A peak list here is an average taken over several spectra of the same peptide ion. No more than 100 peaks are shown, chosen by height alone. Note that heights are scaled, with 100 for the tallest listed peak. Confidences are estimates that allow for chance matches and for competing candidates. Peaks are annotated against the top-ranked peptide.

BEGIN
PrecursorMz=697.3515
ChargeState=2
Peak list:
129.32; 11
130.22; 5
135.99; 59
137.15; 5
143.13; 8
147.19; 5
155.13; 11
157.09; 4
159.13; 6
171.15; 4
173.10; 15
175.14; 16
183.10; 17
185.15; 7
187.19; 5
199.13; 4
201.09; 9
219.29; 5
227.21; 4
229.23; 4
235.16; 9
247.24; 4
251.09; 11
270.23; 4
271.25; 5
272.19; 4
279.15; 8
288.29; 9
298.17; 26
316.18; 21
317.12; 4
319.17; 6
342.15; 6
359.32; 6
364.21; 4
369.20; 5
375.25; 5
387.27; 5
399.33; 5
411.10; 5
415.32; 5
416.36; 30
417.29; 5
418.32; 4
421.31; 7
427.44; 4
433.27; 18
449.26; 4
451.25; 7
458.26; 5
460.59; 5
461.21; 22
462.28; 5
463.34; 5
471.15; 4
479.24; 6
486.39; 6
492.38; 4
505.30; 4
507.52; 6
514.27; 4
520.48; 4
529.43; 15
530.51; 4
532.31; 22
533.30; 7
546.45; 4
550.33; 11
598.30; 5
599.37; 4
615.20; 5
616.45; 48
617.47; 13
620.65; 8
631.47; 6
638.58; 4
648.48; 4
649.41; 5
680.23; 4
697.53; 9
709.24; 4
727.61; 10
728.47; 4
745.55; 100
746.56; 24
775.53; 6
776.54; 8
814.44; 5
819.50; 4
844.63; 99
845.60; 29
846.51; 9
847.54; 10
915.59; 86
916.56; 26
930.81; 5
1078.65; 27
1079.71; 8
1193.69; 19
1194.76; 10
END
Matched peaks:
175.14 → y1+ +R
288.29 → y2+ +L
359.32 → y3+ +A
416.36 → y4+ +G
529.43 → y5+ +I
616.45 → y6+ +S
745.55 → y7+ +E
844.63 → y8+ +V
915.59 → y9+ +A
1078.65 → y10+ +Y
1193.69 → y11+ +D
201.09 → b2+ +EA
316.18 → b3+ +D
479.24 → b4+ +Y
550.33 → b5+ +A
649.41 → b6+ +V
270.23 → y2-H2O+
271.25 → y2-NH3+
399.33 → y4-NH3+
183.10 → b2-H2O+
298.17 → b3-H2O+
461.21 → b4-H2O+
532.31 → b5-H2O+
173.10 → a2+
451.25 → a4+
135.99 → Y immonium
417.29 → y4+ 13C
462.28 → b4-H2O+ 13C
530.51 → y5+ 13C
617.47 → y6+ 13C
746.56 → y7+ 13C
845.60 → y8+ 13C
916.56 → y9+ 13C
1079.71 → y10+ 13C
1194.76 → y11+ 13C
Proposed sequence: EADYAVESIGALR (confident)
Modifications: none; Theoretical neutral mass: 1392.6885 Da; Cleavages seen: 11 of 12; Residues whose order the peaks leave open: E1-A2

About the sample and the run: The sample originates from Zea mays. Ion dissociation was performed by HCD. Fragment masses are of low resolution, good to about 0.5 m/z.